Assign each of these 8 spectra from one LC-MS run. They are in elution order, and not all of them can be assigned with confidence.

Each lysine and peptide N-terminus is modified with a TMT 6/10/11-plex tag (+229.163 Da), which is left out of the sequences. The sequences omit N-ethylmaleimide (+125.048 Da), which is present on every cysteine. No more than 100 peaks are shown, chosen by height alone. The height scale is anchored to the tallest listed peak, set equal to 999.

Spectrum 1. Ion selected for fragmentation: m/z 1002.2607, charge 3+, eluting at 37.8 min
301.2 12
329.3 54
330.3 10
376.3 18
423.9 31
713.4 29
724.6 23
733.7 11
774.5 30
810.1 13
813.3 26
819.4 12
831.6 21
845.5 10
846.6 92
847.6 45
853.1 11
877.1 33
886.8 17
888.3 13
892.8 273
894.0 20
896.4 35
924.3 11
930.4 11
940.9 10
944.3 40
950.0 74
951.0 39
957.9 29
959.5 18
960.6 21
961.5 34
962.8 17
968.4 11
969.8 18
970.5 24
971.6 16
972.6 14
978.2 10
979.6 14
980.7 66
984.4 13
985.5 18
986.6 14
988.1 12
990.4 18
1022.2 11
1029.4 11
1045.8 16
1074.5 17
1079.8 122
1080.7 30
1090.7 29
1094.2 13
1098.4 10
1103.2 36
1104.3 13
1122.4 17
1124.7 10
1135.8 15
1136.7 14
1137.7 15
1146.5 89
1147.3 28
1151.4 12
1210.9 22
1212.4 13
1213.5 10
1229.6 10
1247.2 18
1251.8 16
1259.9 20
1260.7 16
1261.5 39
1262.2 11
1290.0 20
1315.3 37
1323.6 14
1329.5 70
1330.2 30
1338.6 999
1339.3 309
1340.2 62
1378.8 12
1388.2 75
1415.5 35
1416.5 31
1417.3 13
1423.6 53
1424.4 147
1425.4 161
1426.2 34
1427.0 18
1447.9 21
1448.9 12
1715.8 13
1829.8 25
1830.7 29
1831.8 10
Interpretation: VPSAESGGGLQSSAVKEDLKK via the M+1 peak, very strong, 98%
Interpreted peaks: {"329.3": "b1", "423.9": "y3^2+", "713.4": "b5", "724.6": "y6^2+", "846.6": "y3", "847.6": "y3 M+1", "892.8": "y20^3+", "960.6": "y11^2+", "961.5": "y4", "1079.8": "b18^2+", "1090.7": "y5", "1146.5": "y16^2+", "1210.9": "y17^2+", "1338.6": "y20^2+", "1447.9": "y6", "1448.9": "y6 M+1"}

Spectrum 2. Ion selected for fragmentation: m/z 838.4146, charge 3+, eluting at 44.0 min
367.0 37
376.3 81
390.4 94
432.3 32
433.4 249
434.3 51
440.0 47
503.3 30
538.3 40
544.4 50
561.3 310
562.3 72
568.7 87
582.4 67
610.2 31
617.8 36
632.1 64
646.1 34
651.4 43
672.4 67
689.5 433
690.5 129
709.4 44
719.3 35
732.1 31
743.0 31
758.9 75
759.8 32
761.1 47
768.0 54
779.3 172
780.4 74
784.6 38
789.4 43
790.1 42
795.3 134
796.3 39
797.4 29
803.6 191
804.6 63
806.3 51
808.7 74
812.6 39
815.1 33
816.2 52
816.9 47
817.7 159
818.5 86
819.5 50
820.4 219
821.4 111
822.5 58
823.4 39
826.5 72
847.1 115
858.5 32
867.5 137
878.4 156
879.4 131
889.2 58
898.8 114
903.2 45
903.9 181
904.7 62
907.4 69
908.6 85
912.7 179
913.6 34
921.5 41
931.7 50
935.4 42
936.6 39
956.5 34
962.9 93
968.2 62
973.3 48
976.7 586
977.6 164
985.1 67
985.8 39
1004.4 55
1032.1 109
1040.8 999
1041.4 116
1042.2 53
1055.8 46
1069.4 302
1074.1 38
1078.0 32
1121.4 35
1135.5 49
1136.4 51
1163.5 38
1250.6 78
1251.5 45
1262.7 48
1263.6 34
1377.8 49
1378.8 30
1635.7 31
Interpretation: HGNIQVGCVDCSMQQGK via the M+1 peak, strong, 95%
Interpreted peaks: {"376.3": "y1", "390.4": "b5^2+", "433.4": "y2", "434.3": "y2 M+1", "538.3": "b3", "561.3": "y3", "562.3": "y3 M+1", "568.7": "y7^2+", "582.4": "b8^2+", "651.4": "b4", "689.5": "y4 or b10^2+", "779.3": "b5", "780.4": "b5 M+1", "789.4": "y10^2+", "803.6": "b11^2+", "817.7": "y11^2+", "820.4": "y5", "821.4": "y5 M+1", "847.1": "b12^2+", "867.5": "y12^2+", "878.4": "b6", "907.4": "y6", "912.7": "b13^2+", "935.4": "b7", "976.7": "b14^2+", "1040.8": "b15^2+", "1069.4": "b16^2+", "1135.5": "y7", "1163.5": "b8", "1250.6": "y8", "1251.5": "y8 M+1", "1262.7": "b9", "1263.6": "b9 M+1", "1377.8": "b10", "1378.8": "b10 M+1"}

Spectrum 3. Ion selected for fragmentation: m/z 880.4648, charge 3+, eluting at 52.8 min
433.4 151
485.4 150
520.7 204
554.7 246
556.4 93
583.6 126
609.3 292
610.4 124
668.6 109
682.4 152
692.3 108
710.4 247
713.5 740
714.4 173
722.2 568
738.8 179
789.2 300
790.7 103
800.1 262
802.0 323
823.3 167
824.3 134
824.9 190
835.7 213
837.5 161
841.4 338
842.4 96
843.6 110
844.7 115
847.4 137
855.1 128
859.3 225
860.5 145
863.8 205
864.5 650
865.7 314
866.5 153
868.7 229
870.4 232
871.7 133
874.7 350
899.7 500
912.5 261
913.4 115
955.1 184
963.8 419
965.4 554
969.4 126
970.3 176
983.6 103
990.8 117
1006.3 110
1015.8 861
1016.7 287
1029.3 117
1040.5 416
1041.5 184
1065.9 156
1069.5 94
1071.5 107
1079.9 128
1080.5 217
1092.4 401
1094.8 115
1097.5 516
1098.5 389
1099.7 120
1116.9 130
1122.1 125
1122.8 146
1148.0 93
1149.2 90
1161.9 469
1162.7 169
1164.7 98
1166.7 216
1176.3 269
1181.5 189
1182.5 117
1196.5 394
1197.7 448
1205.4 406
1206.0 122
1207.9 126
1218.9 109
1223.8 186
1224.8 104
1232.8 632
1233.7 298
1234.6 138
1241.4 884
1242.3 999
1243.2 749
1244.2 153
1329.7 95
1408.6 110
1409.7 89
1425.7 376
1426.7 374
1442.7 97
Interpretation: SYETMAGAGVPFSANGRPLASGIR via the M+1 peak, strong, 90%; SYETMAGAGVPFSAN(deam)GRPLASGIR, very weak, 10%
Interpreted peaks (best match): {"609.3": "b3", "610.4": "b3 M+1", "692.3": "b4-H2O", "710.4": "b4", "713.5": "y7", "714.4": "y7 M+1", "722.2": "y14^2+", "800.1": "y16^2+ or b14^2+", "823.3": "b5-H2O", "835.7": "y17^2+", "841.4": "b5", "842.4": "b5 M+1", "899.7": "y19^2+", "912.5": "b6", "913.4": "b6 M+1", "963.8": "b17^2+", "965.4": "y20^2+", "969.4": "b7", "1015.8": "y21^2+", "1040.5": "y10", "1041.5": "y10 M+1", "1069.5": "a9", "1080.5": "y22^2+ or b9-NH3", "1097.5": "b9", "1098.5": "b9 M+1", "1161.9": "y23^2+", "1176.3": "b22^2+", "1196.5": "b10", "1232.8": "b23^2+", "1442.7": "y14"}

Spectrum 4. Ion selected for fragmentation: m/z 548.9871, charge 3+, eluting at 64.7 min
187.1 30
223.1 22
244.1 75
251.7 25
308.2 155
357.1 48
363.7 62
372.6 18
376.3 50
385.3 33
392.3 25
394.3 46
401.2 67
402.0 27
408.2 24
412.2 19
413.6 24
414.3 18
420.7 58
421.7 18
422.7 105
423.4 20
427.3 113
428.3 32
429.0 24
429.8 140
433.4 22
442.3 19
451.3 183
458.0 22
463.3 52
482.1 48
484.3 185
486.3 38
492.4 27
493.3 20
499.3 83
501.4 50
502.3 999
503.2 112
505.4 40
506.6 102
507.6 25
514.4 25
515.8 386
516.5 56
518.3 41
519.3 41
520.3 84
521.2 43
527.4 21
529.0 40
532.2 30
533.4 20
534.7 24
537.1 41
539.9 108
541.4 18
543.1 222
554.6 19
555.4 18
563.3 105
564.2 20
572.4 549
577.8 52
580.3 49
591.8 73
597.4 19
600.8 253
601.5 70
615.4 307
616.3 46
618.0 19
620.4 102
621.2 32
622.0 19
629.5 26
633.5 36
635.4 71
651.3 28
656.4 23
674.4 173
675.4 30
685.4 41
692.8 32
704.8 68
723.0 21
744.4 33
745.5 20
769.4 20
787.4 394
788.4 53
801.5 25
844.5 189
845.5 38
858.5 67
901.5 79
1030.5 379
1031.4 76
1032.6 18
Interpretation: no peptide assigned

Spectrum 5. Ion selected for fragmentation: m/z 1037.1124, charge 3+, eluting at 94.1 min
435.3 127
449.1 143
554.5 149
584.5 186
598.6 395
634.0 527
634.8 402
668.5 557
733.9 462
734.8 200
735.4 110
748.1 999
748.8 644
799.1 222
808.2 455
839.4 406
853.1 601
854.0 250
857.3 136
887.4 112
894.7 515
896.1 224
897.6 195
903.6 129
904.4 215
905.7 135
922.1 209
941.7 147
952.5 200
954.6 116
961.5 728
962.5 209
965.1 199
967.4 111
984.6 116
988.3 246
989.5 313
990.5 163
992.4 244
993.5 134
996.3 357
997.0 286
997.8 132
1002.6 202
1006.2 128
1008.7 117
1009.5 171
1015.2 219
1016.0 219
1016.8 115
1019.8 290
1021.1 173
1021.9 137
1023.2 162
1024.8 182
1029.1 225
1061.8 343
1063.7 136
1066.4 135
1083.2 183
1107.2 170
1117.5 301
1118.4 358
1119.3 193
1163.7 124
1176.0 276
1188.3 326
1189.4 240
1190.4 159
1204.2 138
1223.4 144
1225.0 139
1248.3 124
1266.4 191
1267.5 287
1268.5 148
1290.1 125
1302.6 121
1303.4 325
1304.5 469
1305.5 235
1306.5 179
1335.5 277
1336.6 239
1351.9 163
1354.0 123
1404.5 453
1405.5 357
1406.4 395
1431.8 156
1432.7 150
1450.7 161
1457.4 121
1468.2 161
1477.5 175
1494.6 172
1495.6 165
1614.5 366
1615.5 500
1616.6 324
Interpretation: CLSTHACACPLTDAECVECER via the M+1 peak, very strong, 99%
Interpreted peaks: {"598.6": "b7^2+", "634.0": "b8^2+", "748.1": "b9^2+", "808.2": "y12^2+", "853.1": "b11^2+", "903.6": "b12^2+", "922.1": "y13^2+", "967.4": "b6", "988.3": "y6", "996.3": "b14^2+", "1107.2": "y16^2+", "1117.5": "y7", "1188.3": "y8", "1189.4": "y8 M+1", "1266.4": "b8", "1303.4": "y9", "1404.5": "y10", "1405.5": "y10 M+1", "1494.6": "b9", "1495.6": "b9 M+1", "1614.5": "y12"}

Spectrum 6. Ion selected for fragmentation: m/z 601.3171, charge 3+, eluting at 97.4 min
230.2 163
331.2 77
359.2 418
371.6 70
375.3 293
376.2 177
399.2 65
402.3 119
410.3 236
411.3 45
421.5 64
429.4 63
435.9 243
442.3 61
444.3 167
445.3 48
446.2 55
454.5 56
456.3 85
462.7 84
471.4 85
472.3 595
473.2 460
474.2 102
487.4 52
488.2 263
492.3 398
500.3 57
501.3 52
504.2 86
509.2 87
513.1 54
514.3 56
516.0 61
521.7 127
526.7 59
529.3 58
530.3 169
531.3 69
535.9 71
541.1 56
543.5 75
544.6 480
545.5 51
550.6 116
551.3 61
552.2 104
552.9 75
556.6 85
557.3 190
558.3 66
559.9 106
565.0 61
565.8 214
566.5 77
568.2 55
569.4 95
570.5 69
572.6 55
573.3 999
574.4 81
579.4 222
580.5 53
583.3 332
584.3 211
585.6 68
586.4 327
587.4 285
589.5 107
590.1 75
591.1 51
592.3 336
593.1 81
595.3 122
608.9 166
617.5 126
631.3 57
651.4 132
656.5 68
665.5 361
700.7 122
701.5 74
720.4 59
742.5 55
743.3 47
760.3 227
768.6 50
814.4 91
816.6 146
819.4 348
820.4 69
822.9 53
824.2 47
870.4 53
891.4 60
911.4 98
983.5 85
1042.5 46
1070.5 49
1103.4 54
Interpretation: SLNSEMDN(-nh3)ILANLR, weak, 40%
Interpreted peaks: {"402.3": "y3", "456.3": "y8^2+ or y4-NH3", "504.2": "b7^2+", "521.7": "y9^2+", "552.2": "b8^2+", "569.4": "y5-NH3", "586.4": "y5", "608.9": "b9^2+", "631.3": "b4", "665.5": "b10^2+", "700.7": "b11^2+", "760.3": "b5", "814.4": "b13^2+", "891.4": "b6", "911.4": "y8", "1042.5": "y9", "1103.4": "b8"}

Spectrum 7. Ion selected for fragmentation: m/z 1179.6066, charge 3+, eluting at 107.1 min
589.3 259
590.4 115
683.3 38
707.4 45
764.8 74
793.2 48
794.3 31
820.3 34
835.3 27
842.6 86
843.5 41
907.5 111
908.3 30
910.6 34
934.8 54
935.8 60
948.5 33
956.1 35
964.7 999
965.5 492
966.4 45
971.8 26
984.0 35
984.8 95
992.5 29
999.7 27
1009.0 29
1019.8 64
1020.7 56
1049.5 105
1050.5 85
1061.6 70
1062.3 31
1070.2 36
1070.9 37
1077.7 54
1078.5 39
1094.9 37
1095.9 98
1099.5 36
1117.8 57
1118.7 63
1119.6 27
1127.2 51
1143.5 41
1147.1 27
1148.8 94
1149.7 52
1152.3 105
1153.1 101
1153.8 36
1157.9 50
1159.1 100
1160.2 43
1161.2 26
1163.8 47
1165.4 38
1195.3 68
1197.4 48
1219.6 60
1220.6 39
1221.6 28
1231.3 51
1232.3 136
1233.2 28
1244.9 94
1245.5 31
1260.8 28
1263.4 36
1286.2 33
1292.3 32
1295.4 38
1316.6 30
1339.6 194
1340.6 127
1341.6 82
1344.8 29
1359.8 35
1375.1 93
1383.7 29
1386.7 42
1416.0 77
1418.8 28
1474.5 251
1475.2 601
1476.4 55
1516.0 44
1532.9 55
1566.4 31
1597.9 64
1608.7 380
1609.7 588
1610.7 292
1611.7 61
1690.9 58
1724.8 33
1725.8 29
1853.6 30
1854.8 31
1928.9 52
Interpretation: IMDPYKASYGVEDPEYAVTQLAQTTMR via the M+1 peak, strong, 90%; IMDPYKASYGVEDPEYAVTQ(deam)LAQTTMR, very weak, 10%
Interpreted peaks (best match): {"589.3": "b3", "590.4": "b3 M+1", "707.4": "y6", "820.3": "y7", "842.6": "b11^2+", "948.5": "y8", "964.7": "b13^2+", "1049.5": "y9", "1050.5": "y9 M+1", "1148.8": "y10", "1149.7": "y10 M+1", "1159.1": "b16^2+", "1219.6": "y11", "1220.6": "y11 M+1", "1474.5": "y24^2+", "1608.7": "y14"}

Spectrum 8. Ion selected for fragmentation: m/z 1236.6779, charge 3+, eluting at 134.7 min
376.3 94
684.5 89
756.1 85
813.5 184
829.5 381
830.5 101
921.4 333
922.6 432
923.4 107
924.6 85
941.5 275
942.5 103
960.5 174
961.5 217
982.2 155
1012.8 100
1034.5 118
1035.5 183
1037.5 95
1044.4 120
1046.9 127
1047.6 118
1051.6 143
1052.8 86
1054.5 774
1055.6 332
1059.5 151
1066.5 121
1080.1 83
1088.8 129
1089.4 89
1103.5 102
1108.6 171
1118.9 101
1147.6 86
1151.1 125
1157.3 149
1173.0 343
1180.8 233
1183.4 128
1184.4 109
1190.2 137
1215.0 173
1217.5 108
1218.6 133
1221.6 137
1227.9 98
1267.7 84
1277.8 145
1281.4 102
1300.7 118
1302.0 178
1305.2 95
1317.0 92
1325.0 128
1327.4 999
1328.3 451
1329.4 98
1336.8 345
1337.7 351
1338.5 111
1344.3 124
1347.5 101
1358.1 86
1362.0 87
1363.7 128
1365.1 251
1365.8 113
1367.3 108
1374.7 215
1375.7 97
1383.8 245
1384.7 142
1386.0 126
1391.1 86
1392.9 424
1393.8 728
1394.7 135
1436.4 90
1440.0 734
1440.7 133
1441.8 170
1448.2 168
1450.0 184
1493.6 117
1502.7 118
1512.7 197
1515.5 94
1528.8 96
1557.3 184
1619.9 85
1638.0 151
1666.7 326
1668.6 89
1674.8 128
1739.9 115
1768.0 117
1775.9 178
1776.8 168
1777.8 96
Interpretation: LQNVEQLPPDEIKELCQSVMPAGIDK via the M+1 peak, strong, 95%
Interpreted peaks: {"376.3": "y1", "684.5": "b4", "813.5": "b5", "829.5": "y6", "830.5": "y6 M+1", "941.5": "b6", "942.5": "b6 M+1", "960.5": "y7", "982.2": "b13^2+", "1037.5": "b7-NH3 or b14-H2O^2+", "1046.9": "b14^2+", "1051.6": "y14^2+", "1054.5": "b7", "1055.6": "b7 M+1", "1059.5": "y8", "1103.5": "b15^2+", "1173.0": "y16^2+", "1217.5": "b16^2+", "1281.4": "b17^2+", "1325.0": "b18^2+", "1327.4": "y19^2+", "1363.7": "b10", "1374.7": "b19^2+ or y20-H2O^2+", "1383.8": "y20^2+", "1440.0": "b20^2+", "1448.2": "y21^2+", "1502.7": "y11", "1666.7": "b25^2+"}

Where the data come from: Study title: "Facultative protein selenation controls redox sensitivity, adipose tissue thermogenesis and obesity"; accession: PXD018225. The sample material stems from Mus musculus. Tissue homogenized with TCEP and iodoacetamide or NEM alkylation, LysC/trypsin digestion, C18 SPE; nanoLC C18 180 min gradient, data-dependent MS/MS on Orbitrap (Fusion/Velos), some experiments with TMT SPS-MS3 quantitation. Digested with trypsin. Fragmentation by CID; spectra measured on LTQ Orbitrap Velos. Fragment m/z values are accurate only to about 0.5.